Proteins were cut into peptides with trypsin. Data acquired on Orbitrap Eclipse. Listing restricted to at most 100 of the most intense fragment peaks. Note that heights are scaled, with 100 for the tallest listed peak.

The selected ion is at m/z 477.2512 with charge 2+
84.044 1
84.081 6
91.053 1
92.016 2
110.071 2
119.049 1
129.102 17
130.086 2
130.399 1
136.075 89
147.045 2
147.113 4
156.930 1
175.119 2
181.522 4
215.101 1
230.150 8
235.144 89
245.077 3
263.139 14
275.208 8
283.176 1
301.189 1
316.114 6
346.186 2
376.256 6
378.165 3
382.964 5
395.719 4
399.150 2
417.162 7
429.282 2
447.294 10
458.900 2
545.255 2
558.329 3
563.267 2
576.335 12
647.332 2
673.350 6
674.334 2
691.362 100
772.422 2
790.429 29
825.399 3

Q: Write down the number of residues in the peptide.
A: The peptide is 8 residues long.

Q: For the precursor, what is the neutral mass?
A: 952.488 Da = 2 × (m/z − 1.00728).

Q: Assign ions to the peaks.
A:
mz,ion
84.044,immonium E-H2O
84.081,immonium K-NH3
129.102,y1-H2O
130.086,y1-NH3
136.075,immonium Y
147.113,y1
215.101,int VD
230.150,int TK
235.144,a2
245.077,int DE
263.139,b2
275.208,y2
283.176,int ATK-H2O
301.189,int ATK
316.114,int DEA
346.186,y6++
376.256,y3
378.165,b3
395.719,y7++
417.162,int DEAT
429.282,y4-H2O
447.294,y4
558.329,y5-H2O
576.335,y5
673.350,y6-H2O
674.334,y6-NH3
691.362,y6
772.422,y7-H2O
790.429,y7

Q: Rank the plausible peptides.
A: {"YVDEATKK": 0.99}

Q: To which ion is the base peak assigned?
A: m/z 691.362: y6, the last 6 residues (DEATKK), charge 1+.

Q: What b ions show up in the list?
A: b2 and b3.

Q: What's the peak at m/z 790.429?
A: The peak at m/z 790.429 is assigned to y7, which represents the last 7 residues (VDEATKK), charge 1+.

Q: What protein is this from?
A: Ribosomal protein RPS16 (RPS16, A0A125YT03), residues 164 to 171.